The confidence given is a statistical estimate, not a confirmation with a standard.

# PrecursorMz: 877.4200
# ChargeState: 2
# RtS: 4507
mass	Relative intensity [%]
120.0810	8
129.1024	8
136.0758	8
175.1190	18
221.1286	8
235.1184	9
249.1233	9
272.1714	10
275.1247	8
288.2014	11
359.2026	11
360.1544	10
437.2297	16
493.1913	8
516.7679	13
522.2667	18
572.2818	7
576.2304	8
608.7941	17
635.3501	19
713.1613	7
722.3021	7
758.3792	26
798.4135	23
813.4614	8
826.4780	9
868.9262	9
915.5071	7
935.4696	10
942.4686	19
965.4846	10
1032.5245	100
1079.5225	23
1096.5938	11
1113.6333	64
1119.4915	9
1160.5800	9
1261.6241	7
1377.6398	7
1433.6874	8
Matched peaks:
y1 +R	175.1190
y2 +P	272.1714
y3 +S	359.2026
y4 +Y	522.2667
y5 +I	635.3501
y6 +Y	798.4135
y7 +H	935.4696
y8 +P	1032.5245
y8++	516.7679
y9 +Q	1160.5800
y10 +T	1261.6241
b2 +FT	249.1233
b4 +Q(+0.98)D	493.1913
b6 +TQ	722.3021
y9-NH3++	572.2818
b3-H2O	360.1544
b5-H2O	576.2304
a2	221.1286
int. PH	235.1184
imm. F	120.0810
imm. Y	136.0758
ID: FTQ(+0.98)DTQPHYIYSPR (55%); else FTQDTQPHYIYSPR as its M+1 isotope (35%)
The extra dalton could be deamidation or an isotope peak.
Source protein: Cytoplasmic dynein 1 heavy chain 1 (DYNC1H1, Q14204) | Taxon: Homo sapiens | Measured neutral mass: 1752.825 Da

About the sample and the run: Species sampled: Homo sapiens. The sample: run type: fraction series; strain: HEK293; material: cells; dose: 250 µg peptide; fraction: 06. For digestion, trypsin was used. Fragmented by HCD.